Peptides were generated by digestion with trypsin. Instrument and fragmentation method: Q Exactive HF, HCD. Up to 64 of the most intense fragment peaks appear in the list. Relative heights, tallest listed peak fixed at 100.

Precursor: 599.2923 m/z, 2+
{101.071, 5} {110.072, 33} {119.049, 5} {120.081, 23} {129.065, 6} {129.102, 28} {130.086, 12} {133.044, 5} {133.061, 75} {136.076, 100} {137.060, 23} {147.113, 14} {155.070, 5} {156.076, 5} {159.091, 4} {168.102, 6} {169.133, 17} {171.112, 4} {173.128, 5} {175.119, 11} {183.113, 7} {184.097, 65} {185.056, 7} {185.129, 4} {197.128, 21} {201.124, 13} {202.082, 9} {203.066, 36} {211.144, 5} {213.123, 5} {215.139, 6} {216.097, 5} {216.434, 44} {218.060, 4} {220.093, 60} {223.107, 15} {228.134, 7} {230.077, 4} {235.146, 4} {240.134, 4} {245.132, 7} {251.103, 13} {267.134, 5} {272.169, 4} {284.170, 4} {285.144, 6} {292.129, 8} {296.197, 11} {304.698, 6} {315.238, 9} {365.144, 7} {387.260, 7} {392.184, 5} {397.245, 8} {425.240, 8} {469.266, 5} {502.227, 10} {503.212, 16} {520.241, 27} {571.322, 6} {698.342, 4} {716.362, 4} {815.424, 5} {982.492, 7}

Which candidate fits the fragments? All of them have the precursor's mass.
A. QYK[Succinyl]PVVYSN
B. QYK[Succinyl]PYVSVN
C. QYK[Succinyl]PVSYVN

Select A (QYK[Succinyl]PVVYSN).

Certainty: 90%
Annotated peaks: 133.06 y1, 220.09 y2, 292.13 b2, 520.24 b3, 716.36 b5, 815.42 b6, 202.08 y2-H2O, 203.07 y2-NH3, 365.14 y3-H2O, 502.23 b3-H2O, 503.21 b3-NH3, 101.07 a1, 169.13 internal-PV-CO, 197.13 internal-PV, 223.11 internal-YS-CO, 251.10 internal-YS, 296.20 internal-PVV, 392.18 internal-YK[Succinyl], 425.24 internal-K[Succinyl]PV, 136.08 imm. Y